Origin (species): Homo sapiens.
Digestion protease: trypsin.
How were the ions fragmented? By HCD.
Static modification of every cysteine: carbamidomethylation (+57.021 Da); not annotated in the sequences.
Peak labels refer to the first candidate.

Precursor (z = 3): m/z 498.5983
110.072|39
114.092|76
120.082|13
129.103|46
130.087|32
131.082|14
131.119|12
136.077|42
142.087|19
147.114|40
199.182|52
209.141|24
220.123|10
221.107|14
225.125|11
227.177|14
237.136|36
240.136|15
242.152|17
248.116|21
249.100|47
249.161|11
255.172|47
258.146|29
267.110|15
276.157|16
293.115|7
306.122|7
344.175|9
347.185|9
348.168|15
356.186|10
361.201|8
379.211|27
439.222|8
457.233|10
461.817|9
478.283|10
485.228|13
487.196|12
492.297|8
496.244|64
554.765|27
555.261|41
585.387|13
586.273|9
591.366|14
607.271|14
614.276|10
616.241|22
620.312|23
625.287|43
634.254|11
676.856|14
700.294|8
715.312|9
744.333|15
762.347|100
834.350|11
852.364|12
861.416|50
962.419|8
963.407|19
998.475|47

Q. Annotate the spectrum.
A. imm H 110.07, a1+ 114.09, y1-H2O+ 129.10, y1-NH3+ 130.09, imm Y 136.08, b1+ 142.09, y1+ 147.11, internal HV-CO 209.14, a2+ 227.18, internal HV 237.14, internal LQ 242.15, internal HE-H2O 249.10, b2+ 255.17, y2-H2O+ 258.15, internal HE 267.11, y2+ 276.16, internal YE 293.12, internal LQH 379.21, y3+ 439.22, internal LQHV 478.28, internal HEGY 487.20, internal LLQH 492.30, y4+ 496.24, y9-H2O++ 554.77, y9-NH3++ 555.26, y5-H2O+ 607.27, y10++ 620.31, y5+ 625.29, y11++ 676.86, y6-H2O+ 744.33, y6+ 762.35, y7+ 861.42, y8+ 998.48

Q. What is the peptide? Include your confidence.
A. (ac)-VLLQHVHEGYEK
Match probability: 99%

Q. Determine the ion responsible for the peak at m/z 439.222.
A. mz=439.222; ion=y3+; description=the last 3 residues (YEK), charge 1+

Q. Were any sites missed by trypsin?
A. None were missed.

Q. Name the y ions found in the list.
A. y1, y2, y3, y4, y5, y6, y7, y8, y10 and y11.